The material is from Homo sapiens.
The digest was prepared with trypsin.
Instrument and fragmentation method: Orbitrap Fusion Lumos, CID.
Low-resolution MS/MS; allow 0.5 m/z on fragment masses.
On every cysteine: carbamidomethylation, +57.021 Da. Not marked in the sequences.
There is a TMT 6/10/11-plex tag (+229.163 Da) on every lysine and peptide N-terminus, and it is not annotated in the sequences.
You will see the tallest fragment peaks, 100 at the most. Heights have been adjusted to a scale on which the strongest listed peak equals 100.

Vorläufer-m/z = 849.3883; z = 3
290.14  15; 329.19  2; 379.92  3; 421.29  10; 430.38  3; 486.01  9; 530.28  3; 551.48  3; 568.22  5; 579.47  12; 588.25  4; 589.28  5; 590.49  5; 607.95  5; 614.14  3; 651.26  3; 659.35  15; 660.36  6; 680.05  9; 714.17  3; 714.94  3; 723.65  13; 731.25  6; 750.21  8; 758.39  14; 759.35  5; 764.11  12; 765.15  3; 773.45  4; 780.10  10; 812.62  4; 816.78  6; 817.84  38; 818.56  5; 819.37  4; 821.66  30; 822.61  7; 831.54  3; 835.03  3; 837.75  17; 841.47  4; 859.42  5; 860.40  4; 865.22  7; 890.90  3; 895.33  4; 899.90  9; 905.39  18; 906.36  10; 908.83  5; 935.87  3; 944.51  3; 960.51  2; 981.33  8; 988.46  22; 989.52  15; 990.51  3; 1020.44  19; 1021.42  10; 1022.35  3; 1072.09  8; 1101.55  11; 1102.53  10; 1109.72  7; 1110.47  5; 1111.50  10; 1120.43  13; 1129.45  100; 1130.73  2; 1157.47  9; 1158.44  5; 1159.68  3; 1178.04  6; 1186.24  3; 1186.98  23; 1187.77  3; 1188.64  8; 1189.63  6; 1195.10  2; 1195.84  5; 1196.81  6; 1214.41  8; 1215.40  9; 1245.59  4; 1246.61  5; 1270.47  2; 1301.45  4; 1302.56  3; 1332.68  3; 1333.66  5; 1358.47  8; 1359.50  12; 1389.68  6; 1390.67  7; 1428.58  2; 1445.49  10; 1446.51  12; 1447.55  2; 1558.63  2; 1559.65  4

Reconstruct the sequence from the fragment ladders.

Taking the precursor at m/z 849.3883 with its charge of 3+, we get a neutral mass of 2545.143 Da.

The y ladder begins at 19.018 (water plus a proton) and is read from the C-terminus:
y2 290.14: +271.12 = maybe D + R; order not shown
y4 568.22: +278.08 = maybe D + Y, or F + M, or M + M(+15.99); order not shown
y5 731.25: +163.03 = Y
y7 905.39: +174.14 = possibly S + S
y8 1020.44: +115.05 = D
y9 1157.47: +137.03 = H
y10 1214.41: +56.94 = G
y11 1301.45: +87.04 = S
y12 1358.47: +57.02 = G
y13 1445.49: +87.02 = S
y14 1558.63: +113.14 = L/I
Whole peptide (MH+) minus the last y ion: 987.52 = a gap, not read here

The b series goes from the N-terminus, and its starting value is a proton (1.007):
b1 329.19: +328.18 = V with the terminal +229.16
b? 530.28: +201.09 = maybe N + S; order not shown
b? 659.35: +129.07 = E
b? 758.39: +99.04 = V
b? 859.42: +101.03 = T
b? 988.46: +129.04 = E
b? 1101.55: +113.09 = L/I
b? 1188.64: +87.09 = S
b? 1245.59: +56.95 = G
b? 1332.68: +87.09 = S
b? 1389.68: +57.00 = G

That gives V[201.09 Da]EVTELSGSGHD[174.14 Da]Y[278.08 Da][271.12 Da]; these steps do not settle the rest. Mass does not tell L from I, so L stands for either.

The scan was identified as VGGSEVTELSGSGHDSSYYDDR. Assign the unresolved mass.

201.09: GGS, 201.075 by calculation
174.14: SS, 174.064 by calculation
278.08: YD, 278.090 by calculation
271.12: DR, 271.128 by calculation
The peptide's calculated mass is 2545.141 Da.

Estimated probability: 99%
Fragment ions: y2 = 290.14, b1 = 329.19, b4 = 530.28, y4 = 568.22, y9²⁺ = 579.47, y11²⁺ = 651.26, b5 = 659.35, b5+i = 660.36, y12²⁺ = 680.05, y13²⁺ = 723.65, y5 = 731.25, b6 = 758.39, b6+i = 759.35, b14²⁺ = 764.11, y14²⁺ = 780.10, b15²⁺ = 821.66, b7-H2O = 841.47, b7 = 859.42, b7+i = 860.40, b17-H2O²⁺ or b17-NH3²⁺ = 899.90, y7 = 905.39, y7+i = 906.36, y17²⁺ = 944.51, b8 = 988.46, b8+i = 989.52, y8 = 1020.44, y8+i = 1021.42, b9 = 1101.55, b20²⁺ = 1129.45, y9 = 1157.47, y9+i = 1158.44, b21²⁺ = 1186.98, b10 = 1188.64, b10+i = 1189.63, y10 = 1214.41, b11 = 1245.59, y11 = 1301.45, y11+i = 1302.56, b12 = 1332.68, y12 = 1358.47, b13 = 1389.68, y13 = 1445.49, y14 = 1558.63